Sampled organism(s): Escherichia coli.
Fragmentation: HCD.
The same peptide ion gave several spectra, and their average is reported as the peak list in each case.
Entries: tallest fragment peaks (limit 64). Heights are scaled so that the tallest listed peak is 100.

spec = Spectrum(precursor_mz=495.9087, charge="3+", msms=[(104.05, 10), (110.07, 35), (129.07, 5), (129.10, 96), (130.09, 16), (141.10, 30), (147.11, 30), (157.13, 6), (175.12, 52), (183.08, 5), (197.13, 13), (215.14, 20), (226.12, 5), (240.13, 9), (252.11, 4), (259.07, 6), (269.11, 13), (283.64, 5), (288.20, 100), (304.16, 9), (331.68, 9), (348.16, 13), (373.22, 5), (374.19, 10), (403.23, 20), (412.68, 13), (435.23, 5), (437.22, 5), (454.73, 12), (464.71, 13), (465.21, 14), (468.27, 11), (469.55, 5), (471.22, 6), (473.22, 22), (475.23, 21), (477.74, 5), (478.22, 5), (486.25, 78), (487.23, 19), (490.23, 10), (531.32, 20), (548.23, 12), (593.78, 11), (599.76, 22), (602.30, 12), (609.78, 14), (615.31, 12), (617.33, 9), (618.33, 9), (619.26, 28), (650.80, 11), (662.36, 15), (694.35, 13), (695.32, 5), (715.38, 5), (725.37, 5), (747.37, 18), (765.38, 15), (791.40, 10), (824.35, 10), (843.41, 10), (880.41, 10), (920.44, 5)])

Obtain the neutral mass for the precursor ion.
With 1.00728 as the proton mass, (m/z − 1.00728) × 3 = 1484.704 Da.

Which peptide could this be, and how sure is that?
KNH(+57.02)EEEMKDLR
Conf.: very likely, 90%

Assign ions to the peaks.
175.12,y1
288.20,y2
403.23,y3
531.32,y4
662.36,y5
331.68,y5(2+)
791.40,y6
920.44,y7
437.22,b3
283.64,b4(2+)
695.32,b5
348.16,b5(2+)
824.35,b6
412.68,b6(2+)
599.76,b9(2+)
226.12,b2-NH3
490.23,prec-NH3(3+)
104.05,immonium M
110.07,immonium H

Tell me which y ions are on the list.
y1, y2, y3, y4, y5, y6 and y7.

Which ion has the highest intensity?
Ion: y2. m/z: 288.20. Corresponds to the last 2 residues (LR), charge 1+.

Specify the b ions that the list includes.
b3, b4, b5, b6 and b9.